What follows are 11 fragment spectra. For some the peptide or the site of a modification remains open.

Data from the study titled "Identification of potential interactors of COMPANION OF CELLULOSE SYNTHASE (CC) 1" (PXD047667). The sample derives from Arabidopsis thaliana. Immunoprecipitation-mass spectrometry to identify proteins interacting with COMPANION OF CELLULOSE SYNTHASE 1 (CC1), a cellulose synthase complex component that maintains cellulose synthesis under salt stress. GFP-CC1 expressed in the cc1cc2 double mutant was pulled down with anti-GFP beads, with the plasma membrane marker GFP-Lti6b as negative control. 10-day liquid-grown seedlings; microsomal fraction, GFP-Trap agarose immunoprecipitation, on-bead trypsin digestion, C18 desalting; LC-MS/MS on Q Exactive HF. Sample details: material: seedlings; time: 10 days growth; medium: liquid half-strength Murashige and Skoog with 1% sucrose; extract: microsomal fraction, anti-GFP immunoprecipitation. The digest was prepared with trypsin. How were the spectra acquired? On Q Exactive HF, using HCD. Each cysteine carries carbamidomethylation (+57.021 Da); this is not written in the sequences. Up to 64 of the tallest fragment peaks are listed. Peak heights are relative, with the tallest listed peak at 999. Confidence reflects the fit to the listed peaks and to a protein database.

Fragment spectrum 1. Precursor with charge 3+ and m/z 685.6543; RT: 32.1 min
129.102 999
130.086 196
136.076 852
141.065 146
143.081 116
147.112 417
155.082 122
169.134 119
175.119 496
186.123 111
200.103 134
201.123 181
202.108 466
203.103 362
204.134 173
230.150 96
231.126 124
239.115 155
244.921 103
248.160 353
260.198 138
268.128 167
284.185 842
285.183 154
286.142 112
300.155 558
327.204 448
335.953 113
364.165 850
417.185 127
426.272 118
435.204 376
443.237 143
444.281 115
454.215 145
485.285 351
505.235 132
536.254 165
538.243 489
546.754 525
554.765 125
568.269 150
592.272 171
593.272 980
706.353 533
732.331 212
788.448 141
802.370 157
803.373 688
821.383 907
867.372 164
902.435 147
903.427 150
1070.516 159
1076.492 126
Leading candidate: (carb)-VGVHHYNGNNVDLGTACGK
ID confidence: 80%
What each peak is: 129.10 y1-H2O | 593.27 y6 | 821.38 y8 | 136.08 immonium Y | 364.17 y3 | 803.37 y8-H2O | 706.35 y7 | 147.11 y1 | 435.20 y4 | 130.09 y1-NH3 | 204.13 y2 | 536.25 y5 | 802.37 b15-NH3²⁺ | 903.43 y9-NH3 | 902.44 y9-H2O | 454.22 b8²⁺ | 200.10 b2 | 417.19 b7-NH3²⁺ | 143.08 b1 | 286.14 int(DLG) | 186.12 y2-H2O

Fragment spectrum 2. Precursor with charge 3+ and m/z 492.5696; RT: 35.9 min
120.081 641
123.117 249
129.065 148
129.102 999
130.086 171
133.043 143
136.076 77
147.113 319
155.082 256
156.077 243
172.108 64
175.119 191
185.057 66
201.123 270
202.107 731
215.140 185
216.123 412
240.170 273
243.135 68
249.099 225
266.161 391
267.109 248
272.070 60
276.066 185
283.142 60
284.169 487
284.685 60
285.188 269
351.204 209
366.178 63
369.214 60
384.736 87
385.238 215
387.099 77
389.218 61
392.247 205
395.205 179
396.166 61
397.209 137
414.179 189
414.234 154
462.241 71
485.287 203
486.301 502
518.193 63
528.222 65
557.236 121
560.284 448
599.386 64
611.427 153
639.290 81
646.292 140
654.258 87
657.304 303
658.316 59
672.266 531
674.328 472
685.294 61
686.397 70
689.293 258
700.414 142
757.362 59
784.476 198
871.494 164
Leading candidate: (carb)-KIECDINFEHK
ID confidence: 90%
Modifications: carbamylation on the N-terminus
Chemical formula: C63H98N18O21S
Explained intensity: 46%
Order not fixed by the main ion series: I2-E3, C4-D5, F8-E9
What each peak is: 129.10 y1-H2O | 120.08 immonium F | 672.27 b5-NH3 | 284.17 y2 | 674.33 y5 | 560.28 y4 | 266.16 y2-H2O | 147.11 y1 | 657.30 y5-NH3 | 689.29 b5 | 414.18 int(FEH) | 395.21 y3-H2O | 130.09 y1-NH3 | 414.23 b3 | 133.04 immonium C(cam) | 397.21 b3-NH3 | 557.24 b4-NH3 | 528.22 int(NFEH) | 172.11 b1 | 518.19 int(IECD) | 396.17 int(FEH-H2O)

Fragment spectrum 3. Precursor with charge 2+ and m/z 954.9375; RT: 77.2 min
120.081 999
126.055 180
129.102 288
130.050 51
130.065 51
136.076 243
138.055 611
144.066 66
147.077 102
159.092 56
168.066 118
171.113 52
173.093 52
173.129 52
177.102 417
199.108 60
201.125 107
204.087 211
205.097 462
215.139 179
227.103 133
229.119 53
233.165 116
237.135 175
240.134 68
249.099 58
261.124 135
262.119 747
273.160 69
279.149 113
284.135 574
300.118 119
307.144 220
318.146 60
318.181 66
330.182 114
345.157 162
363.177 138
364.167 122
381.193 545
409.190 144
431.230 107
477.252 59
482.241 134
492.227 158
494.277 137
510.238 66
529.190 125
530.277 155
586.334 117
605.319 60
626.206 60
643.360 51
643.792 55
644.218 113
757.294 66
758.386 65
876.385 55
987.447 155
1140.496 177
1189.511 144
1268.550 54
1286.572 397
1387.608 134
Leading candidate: GFGFITPSDGGDDLFVHQ
ID confidence: 99%
Modifications: none
Chemical formula: C87H121N21O28
Explained intensity: 57%
Order not fixed by the main ion series: G1-F2, S8-D9, G10-D12, F15-V16
What each peak is: 120.08 immonium F | 262.12 b3 | 284.14 y2 | 381.19 a4 | 205.10 b2 | 177.10 a2 | 1286.57 y12 | 215.14 int(IT) | 237.14 int(VH) | 530.28 y4 | 987.45 y9 | 409.19 b4 | 1189.51 y11 | 1387.61 y13 | 529.19 int(PSDGGD) | 300.12 int(PSD) | 201.13 int(DL-CO) | 147.08 y1 | 318.18 int(GFI) | 758.39 y6 | 605.32 b6-H2O | 199.11 int(TP) | 643.79 y12²⁺ | 1268.55 y12-H2O | 229.12 int(DL) | 171.11 int(TP-CO) | 130.05 y1-NH3 | 643.36 y5

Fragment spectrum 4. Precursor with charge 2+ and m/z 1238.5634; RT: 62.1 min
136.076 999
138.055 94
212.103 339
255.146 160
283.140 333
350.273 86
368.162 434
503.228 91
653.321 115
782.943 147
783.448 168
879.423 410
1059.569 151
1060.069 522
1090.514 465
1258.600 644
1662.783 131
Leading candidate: FGYYPGGAPGSYPAPNPEFSTGNK picked at isotope +1
ID confidence: 90%
Modifications: none
Chemical formula: C115H155N27O35
Explained intensity: 73%
Order not fixed by the main ion series: F1-Y3, Y4-A8, P9-Y12, P13-A14, P15-N16, P17-E18, F19-K24
What each peak is: 136.08 immonium Y | 1258.60 y12 | 1090.51 y10 | 368.16 b3 | 879.42 y8 | 212.10 int(PN) | 283.14 int(APN) | 1662.78 y16 | 653.32 y6

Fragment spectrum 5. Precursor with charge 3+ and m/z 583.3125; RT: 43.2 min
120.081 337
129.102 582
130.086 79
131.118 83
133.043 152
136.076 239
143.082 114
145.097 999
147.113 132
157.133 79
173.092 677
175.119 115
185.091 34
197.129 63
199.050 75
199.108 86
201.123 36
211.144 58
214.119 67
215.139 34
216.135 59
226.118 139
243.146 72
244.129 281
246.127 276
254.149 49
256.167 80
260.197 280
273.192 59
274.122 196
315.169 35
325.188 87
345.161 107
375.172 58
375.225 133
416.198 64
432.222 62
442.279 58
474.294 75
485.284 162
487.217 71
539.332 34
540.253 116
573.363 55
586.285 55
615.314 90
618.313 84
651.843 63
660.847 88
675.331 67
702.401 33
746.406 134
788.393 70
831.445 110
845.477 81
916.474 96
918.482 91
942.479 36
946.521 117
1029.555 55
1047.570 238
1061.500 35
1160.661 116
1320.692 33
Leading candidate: SKTTEQLQEEVVDLK picked at isotope +1
ID confidence: 90%
Modifications: none
Chemical formula: C74H127N19O29
Explained intensity: 22%
Order not fixed by the main ion series: S1-K2, T3-Q6, L7-Q8
What each peak is: 129.10 y1-H2O | 260.20 y2 | 375.23 y3 | 147.11 y1 | 831.45 y7 | 916.47 b8 | 199.11 b2-NH3 | 130.09 y1-NH3 | 474.29 y4 | 675.33 b6 | 216.14 b2 | 573.36 y5 | 942.48 y8-NH3 | 702.40 y6

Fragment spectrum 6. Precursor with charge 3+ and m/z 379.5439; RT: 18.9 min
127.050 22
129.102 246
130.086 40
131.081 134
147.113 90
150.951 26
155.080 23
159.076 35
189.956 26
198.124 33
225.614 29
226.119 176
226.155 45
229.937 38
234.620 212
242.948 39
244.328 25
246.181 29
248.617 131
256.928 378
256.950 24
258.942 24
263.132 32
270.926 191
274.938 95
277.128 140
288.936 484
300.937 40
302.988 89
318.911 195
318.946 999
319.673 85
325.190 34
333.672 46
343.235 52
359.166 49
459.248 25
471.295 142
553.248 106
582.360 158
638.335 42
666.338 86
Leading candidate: RDSHGIPQVK
ID confidence: 99%
Modifications: none
Chemical formula: C48H81N17O15
Explained intensity: 23%
Order not fixed by the main ion series: R1-S3, P7-Q8
What each peak is: 129.10 y1-H2O | 471.30 y4 | 277.13 b5²⁺ | 248.62 b4²⁺ | 553.25 b5 | 147.11 y1 | 666.34 b6 | 359.17 b3 | 333.67 b6²⁺ | 638.34 a6 | 130.09 y1-NH3 | 246.18 y2

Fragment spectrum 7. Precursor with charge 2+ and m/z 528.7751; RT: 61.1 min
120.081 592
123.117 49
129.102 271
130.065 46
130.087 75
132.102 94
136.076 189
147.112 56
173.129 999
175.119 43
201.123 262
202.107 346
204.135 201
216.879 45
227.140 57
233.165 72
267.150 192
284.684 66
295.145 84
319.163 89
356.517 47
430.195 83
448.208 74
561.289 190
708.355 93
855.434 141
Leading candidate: SIFFIEDGK picked at isotope +1
ID confidence: 99%
Modifications: none
Chemical formula: C50H74N10O15
Explained intensity: 76%
Order not fixed by the main ion series: S1-I2
What each peak is: 173.13 a2 | 120.08 immonium F | 129.10 y1-H2O | 201.12 b2 | 204.14 y2 | 267.15 int(FF-CO) | 561.29 y5 | 855.43 y7 | 708.36 y6 | 319.16 y3 | 295.15 int(FF) | 430.20 y4-H2O | 130.09 y1-NH3 | 448.21 y4 | 147.11 y1

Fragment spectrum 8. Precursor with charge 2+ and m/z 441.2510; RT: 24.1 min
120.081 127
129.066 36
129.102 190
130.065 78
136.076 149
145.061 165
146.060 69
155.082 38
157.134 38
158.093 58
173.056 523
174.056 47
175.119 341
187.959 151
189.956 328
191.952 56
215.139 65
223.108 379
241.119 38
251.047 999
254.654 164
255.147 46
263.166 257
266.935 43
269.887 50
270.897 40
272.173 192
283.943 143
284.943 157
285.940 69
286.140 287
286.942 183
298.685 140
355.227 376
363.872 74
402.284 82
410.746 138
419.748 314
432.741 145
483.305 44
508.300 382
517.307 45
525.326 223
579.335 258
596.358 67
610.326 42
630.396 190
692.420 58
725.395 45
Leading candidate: (carb)-ELAPRPR
ID confidence: 90%
Modifications: carbamylation on the N-terminus
Chemical formula: C37H64N14O11
Explained intensity: 46%
Order not fixed by the main ion series: P4-R5
What each peak is: 173.06 b1 | 508.30 y4-NH3 | 355.23 y6²⁺ | 175.12 y1 | 286.14 b2 | 579.34 y5-NH3 | 263.17 y4²⁺ | 525.33 y4 | 272.17 y2 | 145.06 a1 | 254.65 y4-NH3²⁺ | 432.74 prec-NH3²⁺ | 298.69 y5²⁺ | 596.36 y5 | 158.09 y1-NH3 | 692.42 y6-NH3 | 255.15 y2-NH3 | 610.33 b5

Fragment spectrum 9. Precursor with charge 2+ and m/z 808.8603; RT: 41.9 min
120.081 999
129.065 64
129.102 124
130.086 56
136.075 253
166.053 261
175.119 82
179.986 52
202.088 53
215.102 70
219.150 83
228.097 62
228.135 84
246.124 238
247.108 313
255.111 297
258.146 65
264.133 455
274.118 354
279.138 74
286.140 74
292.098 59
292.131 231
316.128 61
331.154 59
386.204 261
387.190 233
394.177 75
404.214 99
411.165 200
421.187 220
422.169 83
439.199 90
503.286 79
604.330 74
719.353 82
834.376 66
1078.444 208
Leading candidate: QYFVDEDDTVQEK picked at isotope +1
ID confidence: 99%
Modifications: none
Chemical formula: C70H102N16O28
Explained intensity: 67%
Order not fixed by the main ion series: Q1-Y2, D5-E6, Q11-K13
What each peak is: 120.08 immonium F | 264.13 a2 | 274.12 b2-H2O | 386.20 y3-H2O | 136.08 immonium Y | 387.19 y3-NH3 | 292.13 b2 | 421.19 b3-H2O | 1078.44 y9 | 129.10 y1-H2O | 404.21 y3 | 439.20 b3 | 228.14 int(VQ) | 422.17 b3-NH3 | 719.35 y6 | 503.29 y4 | 604.33 y5 | 215.10 int(VD) | 834.38 y7 | 258.15 y2-H2O | 130.09 y1-NH3

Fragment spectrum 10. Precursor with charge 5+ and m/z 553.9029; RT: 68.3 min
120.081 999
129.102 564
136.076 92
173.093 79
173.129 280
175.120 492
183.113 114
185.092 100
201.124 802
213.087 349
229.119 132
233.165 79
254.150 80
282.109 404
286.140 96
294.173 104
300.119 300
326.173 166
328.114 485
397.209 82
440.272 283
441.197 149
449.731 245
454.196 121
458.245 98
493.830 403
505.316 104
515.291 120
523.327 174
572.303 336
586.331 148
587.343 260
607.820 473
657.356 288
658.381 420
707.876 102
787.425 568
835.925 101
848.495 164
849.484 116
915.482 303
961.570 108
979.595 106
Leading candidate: EVLKAPLDLPDSATVADLQEAFHKR picked at isotope +2
ID confidence: 99%
Modifications: none
Chemical formula: C123H199N33O39
Explained intensity: 76%
Order not fixed by the main ion series: E1-V2, L3-L9, P10-A13, D17-L18, H23-K24
What each peak is: 120.08 immonium F | 201.12 a2 | 787.43 y6 | 175.12 y1 | 607.82 y10²⁺ | 658.38 y5 | 282.11 int(PDS-H2O) | 213.09 int(PD) | 572.30 y9²⁺ | 915.48 y7 | 300.12 int(PDS) | 657.36 y11²⁺ | 440.27 y3 | 587.34 y4 | 449.73 y7-NH3²⁺ | 523.33 b5-H2O | 326.17 int(PLD) | 848.50 b8-H2O | 441.20 int(DLPD) | 229.12 b2 | 849.48 b8-NH3 | 961.57 b9-H2O | 979.60 b9 | 294.17 y4²⁺ | 707.88 y12²⁺ | 185.09 int(PD-CO) | 458.25 y7²⁺ | 286.14 int(VAD) | 397.21 int(APLD) | 173.09 int(AT)

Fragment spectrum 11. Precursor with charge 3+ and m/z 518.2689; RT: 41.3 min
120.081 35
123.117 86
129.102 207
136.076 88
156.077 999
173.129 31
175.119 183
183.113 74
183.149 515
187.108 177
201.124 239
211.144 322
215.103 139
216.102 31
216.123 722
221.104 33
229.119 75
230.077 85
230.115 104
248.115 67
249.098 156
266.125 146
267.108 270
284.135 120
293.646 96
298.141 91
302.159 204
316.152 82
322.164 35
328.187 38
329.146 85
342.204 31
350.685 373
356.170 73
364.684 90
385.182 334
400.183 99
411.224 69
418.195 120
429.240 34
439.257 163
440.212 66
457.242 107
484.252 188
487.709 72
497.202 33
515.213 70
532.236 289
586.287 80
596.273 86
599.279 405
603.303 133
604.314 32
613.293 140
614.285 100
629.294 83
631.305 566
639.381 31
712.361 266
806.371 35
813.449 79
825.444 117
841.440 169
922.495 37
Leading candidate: SSKDNVPLIDVTQH
ID confidence: 99%
Modifications: none
Chemical formula: C66H109N19O24
Explained intensity: 69%
Order not fixed by the main ion series: S1-D4
What each peak is: 156.08 y1 | 631.31 b6 | 183.15 int(PL-CO) | 599.28 y5 | 385.18 y3 | 211.14 int(PL) | 532.24 b5 | 267.11 y2-NH3 | 712.36 y6 | 201.12 int(VT) | 484.25 y4 | 187.11 int(DV-CO) | 841.44 b8 | 439.26 int(PLID) | 266.13 y2-H2O | 613.29 b6-H2O | 215.10 int(DV) | 284.14 y2 | 418.20 b4 | 825.44 y7 | 457.24 int(KDNV) | 230.12 int(TQ) | 614.29 b6-NH3 | 400.18 b4-H2O | 364.68 b7²⁺ | 230.08 int(DN) | 329.15 int(DNV) | 316.15 b6²⁺ | 813.45 a8 | 229.12 int(ID) | 183.11 int(VT-H2O) | 356.17 b7-NH3²⁺ | 515.21 b5-NH3 | 328.19 int(IDV) | 922.50 y8 | 173.13 int(VT-CO) | 342.20 int(LID)